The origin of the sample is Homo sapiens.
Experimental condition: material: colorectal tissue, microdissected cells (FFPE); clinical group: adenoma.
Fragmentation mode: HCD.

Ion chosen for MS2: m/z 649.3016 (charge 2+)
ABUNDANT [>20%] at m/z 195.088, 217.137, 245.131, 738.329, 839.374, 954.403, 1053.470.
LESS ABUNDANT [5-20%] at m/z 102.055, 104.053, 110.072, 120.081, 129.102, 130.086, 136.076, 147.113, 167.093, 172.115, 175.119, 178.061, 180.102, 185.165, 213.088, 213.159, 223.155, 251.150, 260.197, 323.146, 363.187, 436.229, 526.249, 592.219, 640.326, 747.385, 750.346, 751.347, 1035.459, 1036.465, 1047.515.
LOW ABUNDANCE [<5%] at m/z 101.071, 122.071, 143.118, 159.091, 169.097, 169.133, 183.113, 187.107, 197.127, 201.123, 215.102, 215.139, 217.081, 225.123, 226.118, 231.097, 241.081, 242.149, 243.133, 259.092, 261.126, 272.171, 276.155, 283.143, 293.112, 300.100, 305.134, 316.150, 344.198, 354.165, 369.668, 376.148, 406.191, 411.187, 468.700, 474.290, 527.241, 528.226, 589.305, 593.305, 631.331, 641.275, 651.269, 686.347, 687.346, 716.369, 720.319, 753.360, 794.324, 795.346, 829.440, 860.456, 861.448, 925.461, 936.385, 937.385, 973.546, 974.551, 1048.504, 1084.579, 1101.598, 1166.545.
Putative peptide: MLVDTPDYSEK
Certainty: high
Other candidates: none close
Theoretical neutral mass: 1296.5908 Da
Precursor error: -1.6 ppm
Share of listed intensity explained: 56%
Backbone bonds with an ion: 10 of 10
Order taken from the database: none
Labelled peaks: 102.055 E immonium, 104.053 M immonium, 129.102 y1-H2O, 130.086 y1-NH3, 136.076 Y immonium, 147.113 y1, 185.165 internal LV-CO, 187.107 internal VD-CO, 213.088 internal PD, 213.159 internal LV, 215.102 internal VD, 217.081 internal DT, 217.137 a2, 245.131 b2, 276.155 y2, 316.150 internal VDT, 344.198 b3, 363.187 y3, 369.668 y6++, 376.148 internal PDY, 411.187 y7-H2O++, 468.700 y8-H2O++, 526.249 y4, 527.241 y9++, 641.275 y5, 720.319 y6-H2O, 738.329 y6, 839.374 y7, 936.385 y8-H2O, 937.385 y8-NH3, 954.403 y8, 1035.459 y9-H2O, 1053.470 y9, 1166.545 y10